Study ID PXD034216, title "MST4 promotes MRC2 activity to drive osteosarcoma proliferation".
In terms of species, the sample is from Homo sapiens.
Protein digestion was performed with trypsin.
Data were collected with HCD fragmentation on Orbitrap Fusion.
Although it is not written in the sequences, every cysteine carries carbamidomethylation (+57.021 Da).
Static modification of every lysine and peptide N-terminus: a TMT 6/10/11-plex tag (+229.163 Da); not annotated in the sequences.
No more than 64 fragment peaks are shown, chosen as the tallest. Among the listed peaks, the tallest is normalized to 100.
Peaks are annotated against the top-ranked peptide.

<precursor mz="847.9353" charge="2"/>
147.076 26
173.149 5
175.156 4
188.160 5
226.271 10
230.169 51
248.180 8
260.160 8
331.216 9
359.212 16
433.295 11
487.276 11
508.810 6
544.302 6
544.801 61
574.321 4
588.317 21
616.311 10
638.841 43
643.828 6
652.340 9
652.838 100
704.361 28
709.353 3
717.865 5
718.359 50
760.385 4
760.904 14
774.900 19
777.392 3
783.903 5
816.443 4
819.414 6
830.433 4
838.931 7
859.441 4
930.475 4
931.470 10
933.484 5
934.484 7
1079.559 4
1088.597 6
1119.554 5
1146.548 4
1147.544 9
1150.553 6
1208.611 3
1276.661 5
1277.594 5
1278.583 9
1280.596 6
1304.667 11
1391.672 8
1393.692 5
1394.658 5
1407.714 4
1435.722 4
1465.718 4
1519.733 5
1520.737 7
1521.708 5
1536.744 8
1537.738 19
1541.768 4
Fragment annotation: y1 = 147.08; cleaved tag = 230.17; y2 = 260.16; a1 = 331.22; b1 = 359.21; b2 = 487.28; b5++ = 544.80; b6++ = 588.32; b3 = 616.31; b7-H2O++ = 643.83; b7++ = 652.84; b8-H2O++ = 709.35; b8++ = 718.36; b9++ = 774.90; prec-H2O++ = 838.93; y7 = 1079.56; b5 = 1088.60; y8 = 1208.61; b7 = 1304.67; a8 = 1407.71; b8 = 1435.72
Match: EQEKDSEMLQ
ID confidence: 0.99
Competing matches: none
PTMs: only the fixed ones | Chemical formula: C65[13C]8H121N15[15N]2O26S | Mass error: -2.2 ppm | Explained intensity: 56% | From protein: AT-rich interactive domain-containing protein 2 (ARID2, Q68CP9) | Species: Homo sapiens | Order not fixed by the main ion series: K4-D5